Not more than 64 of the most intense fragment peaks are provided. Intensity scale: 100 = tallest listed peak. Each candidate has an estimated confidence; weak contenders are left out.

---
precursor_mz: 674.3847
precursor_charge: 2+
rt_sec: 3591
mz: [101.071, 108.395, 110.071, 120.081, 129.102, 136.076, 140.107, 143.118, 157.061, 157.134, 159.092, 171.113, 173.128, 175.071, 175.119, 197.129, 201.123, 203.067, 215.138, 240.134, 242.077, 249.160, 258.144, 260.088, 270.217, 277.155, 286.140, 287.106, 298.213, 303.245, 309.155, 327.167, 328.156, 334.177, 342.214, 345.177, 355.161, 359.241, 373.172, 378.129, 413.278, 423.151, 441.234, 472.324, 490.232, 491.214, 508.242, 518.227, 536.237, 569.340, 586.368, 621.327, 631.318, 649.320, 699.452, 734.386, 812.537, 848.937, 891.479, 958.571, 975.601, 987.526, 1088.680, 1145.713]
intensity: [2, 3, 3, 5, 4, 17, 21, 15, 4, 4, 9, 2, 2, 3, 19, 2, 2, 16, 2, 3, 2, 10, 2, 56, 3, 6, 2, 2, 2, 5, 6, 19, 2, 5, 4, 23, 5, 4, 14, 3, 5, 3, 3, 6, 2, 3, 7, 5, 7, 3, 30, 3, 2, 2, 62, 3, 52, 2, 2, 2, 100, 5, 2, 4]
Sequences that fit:
- SDGIYIINLK[+56.0262]R (0.90)
Modified residues: propionylation on K10
Molecular formula: C61H102N16O18
Theoretical neutral mass: 1346.7558 Da
Share of listed intensity explained: 79%
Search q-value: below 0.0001
Precursor neutral mass: 1346.755 Da
Annotated peaks:
Y immonium	136.076
int GI-CO	143.118
int GI	171.113
a2	175.071
y1	175.119
b2	203.067
b3-H2O	242.077
int IY-CO	249.160
b3	260.088
int LK[+56.0262]-CO	270.217
int IY	277.155
int DGI	286.140
int LK[+56.0262]	298.213
int GIY	334.177
y2-NH3	342.214
a4	345.177
b4-H2O	355.161
y2	359.241
b4	373.172
y3	472.324
a5	508.242
b5-H2O	518.227
b5	536.237
y4-NH3	569.340
y4	586.368
a6	621.327
b6	649.320
y5	699.452
y6	812.537
y7-NH3	958.571
y7	975.601
y8	1088.680
y9	1145.713

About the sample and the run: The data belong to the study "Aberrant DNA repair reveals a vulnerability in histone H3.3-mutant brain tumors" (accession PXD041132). Sample organism: Homo sapiens. Experimental condition: strain: U2OS; material: cells (histone gel bands from total extract). Peptides were generated by digestion with trypsin. The instrument was Q Exactive HF, and the fragmentation method was HCD.